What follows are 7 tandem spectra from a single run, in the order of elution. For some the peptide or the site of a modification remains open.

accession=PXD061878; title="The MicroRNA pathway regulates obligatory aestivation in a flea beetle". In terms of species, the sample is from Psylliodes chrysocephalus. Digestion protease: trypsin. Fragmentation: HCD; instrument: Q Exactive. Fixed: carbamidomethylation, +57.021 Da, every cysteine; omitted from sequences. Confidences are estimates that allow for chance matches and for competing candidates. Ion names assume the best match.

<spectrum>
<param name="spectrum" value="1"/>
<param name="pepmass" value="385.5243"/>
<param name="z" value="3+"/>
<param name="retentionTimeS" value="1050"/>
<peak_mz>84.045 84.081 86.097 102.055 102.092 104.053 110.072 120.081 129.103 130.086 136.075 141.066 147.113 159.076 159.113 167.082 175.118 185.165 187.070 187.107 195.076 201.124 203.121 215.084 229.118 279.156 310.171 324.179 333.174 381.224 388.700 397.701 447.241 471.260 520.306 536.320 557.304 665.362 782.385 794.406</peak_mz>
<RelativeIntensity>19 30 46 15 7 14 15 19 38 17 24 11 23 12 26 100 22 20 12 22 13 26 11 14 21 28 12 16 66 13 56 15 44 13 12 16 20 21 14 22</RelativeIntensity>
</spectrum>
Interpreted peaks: 147.113 = y1 +K; 536.320 = y4 +FNK; 665.362 = y5 +E; 794.406 = y6 +E; 397.701 = y6(2+); 447.241 = y7(2+) +V; 129.103 = y1-H2O; 130.086 = y1-NH3; 324.179 = y5-H2O(2+); 388.700 = y6-H2O(2+); 102.055 = a1; 84.045 = E-H2O immonium; 84.081 = K-NH3 immonium; 104.053 = M immonium; 120.081 = F immonium
Best candidate: EMVEEFNKK as its M+1 isotope
Probability: 99%
Mods: none
Calculated mass: 1152.5485 Da
Bond coverage: 5 of 8

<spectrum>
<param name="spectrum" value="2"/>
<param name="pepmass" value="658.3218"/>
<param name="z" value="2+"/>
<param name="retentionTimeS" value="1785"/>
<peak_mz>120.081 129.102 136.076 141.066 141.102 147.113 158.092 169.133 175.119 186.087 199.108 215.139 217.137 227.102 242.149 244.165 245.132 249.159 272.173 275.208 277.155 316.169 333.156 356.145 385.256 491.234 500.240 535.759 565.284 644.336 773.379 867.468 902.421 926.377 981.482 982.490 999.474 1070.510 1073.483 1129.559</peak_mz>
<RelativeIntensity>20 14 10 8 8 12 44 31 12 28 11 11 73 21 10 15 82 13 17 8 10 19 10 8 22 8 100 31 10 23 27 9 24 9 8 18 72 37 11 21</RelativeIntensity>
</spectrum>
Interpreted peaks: 147.113 = y1 +K; 275.208 = y2 +K; 981.482 = y8; 186.087 = b2 +NA; 333.156 = b3 +F; 129.102 = y1-H2O; 158.092 = a2; 120.081 = F immonium; 982.490 = y8 M+1
Best candidate: NAFDTFDVEKK as its M+2 isotope
Probability: 50%

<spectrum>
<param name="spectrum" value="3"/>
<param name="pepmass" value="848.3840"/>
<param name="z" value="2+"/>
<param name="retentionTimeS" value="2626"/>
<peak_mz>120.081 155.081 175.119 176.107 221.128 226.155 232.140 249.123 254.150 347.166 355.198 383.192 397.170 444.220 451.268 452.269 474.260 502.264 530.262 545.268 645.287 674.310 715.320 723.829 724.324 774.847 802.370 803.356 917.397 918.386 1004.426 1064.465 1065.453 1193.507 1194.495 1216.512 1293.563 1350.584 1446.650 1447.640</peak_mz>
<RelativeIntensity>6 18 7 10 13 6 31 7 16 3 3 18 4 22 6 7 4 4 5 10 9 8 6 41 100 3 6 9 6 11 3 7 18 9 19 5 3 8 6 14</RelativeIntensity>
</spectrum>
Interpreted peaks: 175.119 = y1 +R; 232.140 = y2 +G; 347.166 = y3 +D; 444.220 = y4 +P; 545.268 = y5 +T; 674.310 = y6 +E; 803.356 = y7 +Q[Deamidated]; 918.386 = y8 +D; 1065.453 = y9 +F; 1194.495 = y10 +E; 1293.563 = y11 +V; 1350.584 = y12 +G; 1447.640 = y13 +P; 724.324 = y13(2+); 774.847 = y14(2+) +T; 249.123 = b2 +FT; 502.264 = b5 +PGV; 715.320 = y13-H2O(2+); 1004.426 = b9-H2O; 221.128 = a2; 155.081 = internal-PG; 254.150 = internal-PGV; 355.198 = internal-TPGV; 383.192 = internal-PGVE; 530.262 = internal-PGVEF; 645.287 = internal-PGVEFD; 120.081 = F immonium
Best candidate: FTPGVEFDQ[Deamidated]ETPDGR
Probability: 85%
Mods: deamidation on Q9
Calculated mass: 1694.7424 Da
Precursor error: +6.5 ppm
Bond coverage: 14 of 14

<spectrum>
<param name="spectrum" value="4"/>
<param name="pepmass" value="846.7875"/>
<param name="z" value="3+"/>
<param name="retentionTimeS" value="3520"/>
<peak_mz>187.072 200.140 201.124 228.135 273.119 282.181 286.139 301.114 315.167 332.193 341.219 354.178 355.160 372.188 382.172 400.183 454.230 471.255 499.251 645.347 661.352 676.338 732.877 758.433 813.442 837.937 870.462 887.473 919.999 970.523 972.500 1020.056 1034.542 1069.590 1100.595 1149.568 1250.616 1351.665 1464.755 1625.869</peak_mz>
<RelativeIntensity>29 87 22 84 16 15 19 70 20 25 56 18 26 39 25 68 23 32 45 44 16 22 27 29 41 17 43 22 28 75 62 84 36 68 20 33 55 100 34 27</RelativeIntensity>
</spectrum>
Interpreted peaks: 332.193 = y3 +QGK; 661.352 = y6 +LTD; 972.500 = y9 +PVD; 1100.595 = y10 +K; 1625.869 = y15; 813.442 = y15(2+); 870.462 = y16(2+) +N; 919.999 = y17(2+) +V; 970.523 = y18(2+) +T; 1020.056 = y19(2+) +V; 1069.590 = y20(2+) +V; 301.114 = b4; 400.183 = b5 +V; 499.251 = b6 +V; 315.167 = y3-NH3; 382.172 = b5-H2O; 273.119 = a4; 372.188 = a5; 471.255 = a6; 187.072 = internal-GE; 201.124 = internal-VT; 286.139 = internal-GEV
Best candidate: GGGEVVVTVNPVESLKPVDLTDQGK as its M+1 isotope
Probability: 90%
Mods: none
Calculated mass: 2536.3384 Da
Bond coverage: 11 of 24

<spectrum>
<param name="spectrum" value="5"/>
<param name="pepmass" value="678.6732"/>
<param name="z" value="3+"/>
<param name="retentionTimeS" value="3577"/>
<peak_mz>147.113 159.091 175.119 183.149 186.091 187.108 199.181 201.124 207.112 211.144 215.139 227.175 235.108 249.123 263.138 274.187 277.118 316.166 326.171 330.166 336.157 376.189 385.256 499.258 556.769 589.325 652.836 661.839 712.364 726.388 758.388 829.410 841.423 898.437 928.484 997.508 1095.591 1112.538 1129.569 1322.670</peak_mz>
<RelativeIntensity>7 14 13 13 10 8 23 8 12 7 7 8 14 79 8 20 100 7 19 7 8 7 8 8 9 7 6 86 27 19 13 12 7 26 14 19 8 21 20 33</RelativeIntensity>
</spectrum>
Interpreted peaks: 175.119 = y1 +R; 274.187 = y2 +V; 589.325 = y5 +SVE; 726.388 = y6 +H; 841.423 = y7 +D; 898.437 = y8 +G; 997.508 = y9 +V; 499.258 = y9(2+); 1112.538 = y10 +D; 556.769 = y10(2+); 1322.670 = y12 +PI; 661.839 = y12(2+); 712.364 = y13(2+) +T; 829.410 = y15(2+) +SF; 277.118 = b2 +FE; 376.189 = b3 +V; 652.836 = y12-H2O(2+); 249.123 = a2; 183.149 = internal-PI-CO; 187.108 = internal-VS; 207.112 = internal-SF-CO; 211.144 = internal-PI; 235.108 = internal-SF; 326.171 = internal-PID; 336.157 = internal-SFT
Best candidate: FEVSFTPIDVGDHSVEVR as its M+1 isotope
Probability: 99%
Mods: none
Calculated mass: 2031.9902 Da
Bond coverage: 12 of 17

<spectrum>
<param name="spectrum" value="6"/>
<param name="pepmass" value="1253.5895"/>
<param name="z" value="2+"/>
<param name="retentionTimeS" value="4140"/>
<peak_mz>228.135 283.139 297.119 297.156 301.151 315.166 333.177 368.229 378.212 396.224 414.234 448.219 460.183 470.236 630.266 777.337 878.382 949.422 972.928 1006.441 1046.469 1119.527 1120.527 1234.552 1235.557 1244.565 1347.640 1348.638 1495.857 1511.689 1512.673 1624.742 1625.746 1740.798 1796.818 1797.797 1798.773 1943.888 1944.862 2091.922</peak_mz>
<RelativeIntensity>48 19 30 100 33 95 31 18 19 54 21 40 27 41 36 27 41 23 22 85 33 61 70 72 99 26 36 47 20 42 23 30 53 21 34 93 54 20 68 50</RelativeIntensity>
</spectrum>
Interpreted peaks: 333.177 = y3 +GEK; 470.236 = y4 +H; 630.266 = y5 +C; 777.337 = y6 +F; 878.382 = y7 +T; 949.422 = y8 +A; 1006.441 = y9 +G; 1119.527 = y10 +L; 1234.552 = y11 +D; 1347.640 = y12 +I; 1625.746 = y14 +N[Deamidated]Y; 1944.862 = y17 +FGD; 972.928 = y17(2+); 2091.922 = y18 +F; 1046.469 = y18(2+); 228.135 = b2 +IN; 315.166 = b3 +S; 414.234 = b4 +V; 297.156 = b3-H2O; 396.224 = b4-H2O; 1244.565 = p-NH3(2+); 283.139 = internal-NSV-H2O; 301.151 = internal-NSV; 448.219 = internal-NSVF; 1120.527 = y10 M+1; 1235.557 = y11 M+1; 1348.638 = y12 M+1
Best candidate: INSVFFGDN[Deamidated]YIDLGATFCHGEK as its M+1 isotope
Probability: 85%
Other possibilities: INSVFFGDNYIDLGATFCHGEK as its M+2 isotope - 5%
Either deamidation, or the instrument picked a heavier isotope.
Mods: deamidation on N9
Calculated mass: 2504.1318 Da
Bond coverage: 15 of 21

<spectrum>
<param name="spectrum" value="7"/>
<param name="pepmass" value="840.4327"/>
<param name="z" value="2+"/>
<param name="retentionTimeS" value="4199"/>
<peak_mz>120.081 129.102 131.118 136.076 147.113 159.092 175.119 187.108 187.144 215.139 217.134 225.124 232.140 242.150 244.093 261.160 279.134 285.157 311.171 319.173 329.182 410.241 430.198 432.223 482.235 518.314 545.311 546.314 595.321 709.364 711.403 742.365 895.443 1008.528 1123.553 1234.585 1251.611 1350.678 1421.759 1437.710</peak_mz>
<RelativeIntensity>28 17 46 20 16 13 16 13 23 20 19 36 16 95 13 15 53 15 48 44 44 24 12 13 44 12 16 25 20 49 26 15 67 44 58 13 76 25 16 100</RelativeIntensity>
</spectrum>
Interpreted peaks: 175.119 = y1 +R; 232.140 = y2 +G; 319.173 = y3 +S; 482.235 = y4 +Y; 595.321 = y5 +L; 709.364 = y6 +N; 895.443 = y7 +W; 1008.528 = y8 +L; 1123.553 = y9 +D; 1251.611 = y10 +Q; 1350.678 = y11 +V; 1437.710 = y12 +S; 242.150 = b2 +LQ; 329.182 = b3 +S; 1234.585 = y10-NH3; 225.124 = b2-NH3; 311.171 = b3-H2O; 410.241 = b4-H2O; 187.108 = internal-SV; 244.093 = internal-QD; 136.076 = Y immonium; 159.092 = W immonium
Best candidate: LQSVQDLWNLYSGR as its M+1 isotope
Probability: 99%
Mods: none
Calculated mass: 1677.8475 Da
Bond coverage: 12 of 13